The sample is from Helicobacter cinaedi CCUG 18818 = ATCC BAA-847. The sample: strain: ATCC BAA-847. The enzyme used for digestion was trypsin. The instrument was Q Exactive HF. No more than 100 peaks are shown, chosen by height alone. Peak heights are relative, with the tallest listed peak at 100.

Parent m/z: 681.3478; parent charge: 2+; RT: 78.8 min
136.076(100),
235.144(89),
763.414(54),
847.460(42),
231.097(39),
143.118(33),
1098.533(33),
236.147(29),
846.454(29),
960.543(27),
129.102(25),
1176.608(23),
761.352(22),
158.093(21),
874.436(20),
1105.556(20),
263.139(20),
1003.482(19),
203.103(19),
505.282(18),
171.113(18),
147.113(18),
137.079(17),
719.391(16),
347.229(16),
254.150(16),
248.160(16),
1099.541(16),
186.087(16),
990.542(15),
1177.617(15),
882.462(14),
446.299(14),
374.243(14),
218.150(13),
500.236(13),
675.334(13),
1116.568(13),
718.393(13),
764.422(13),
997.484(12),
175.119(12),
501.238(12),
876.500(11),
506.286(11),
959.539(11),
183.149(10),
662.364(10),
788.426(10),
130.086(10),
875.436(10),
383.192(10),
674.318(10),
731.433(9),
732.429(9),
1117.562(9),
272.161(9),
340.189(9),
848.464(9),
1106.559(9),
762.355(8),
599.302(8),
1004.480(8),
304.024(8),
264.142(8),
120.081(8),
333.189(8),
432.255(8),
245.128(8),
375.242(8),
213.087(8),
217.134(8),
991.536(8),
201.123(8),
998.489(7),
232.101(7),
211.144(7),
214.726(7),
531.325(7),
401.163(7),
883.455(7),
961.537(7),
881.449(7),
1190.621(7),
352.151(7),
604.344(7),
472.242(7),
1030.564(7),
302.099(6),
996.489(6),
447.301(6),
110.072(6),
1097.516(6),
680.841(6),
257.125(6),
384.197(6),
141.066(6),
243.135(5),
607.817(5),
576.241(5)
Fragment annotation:
  175.12 y1
  333.19 y3
  432.26 y4
  531.33 y5
  662.36 y6
  763.41 y7
  876.50 y8
  990.54 y9
  1105.56 y10
  1176.61 y11
  186.09 b2
  257.13 b3
  1098.53 b11-18
  158.09 a2
  764.42 y7 13C
  1099.54 b11-18 13C
  1106.56 y10 13C
  1177.62 y11 13C
Sequences that fit:
#1 NAADNITMVVSAR - 99%
Modified residues: none
Theoretical neutral mass: 1360.6769 Da
Explained intensity: 20%
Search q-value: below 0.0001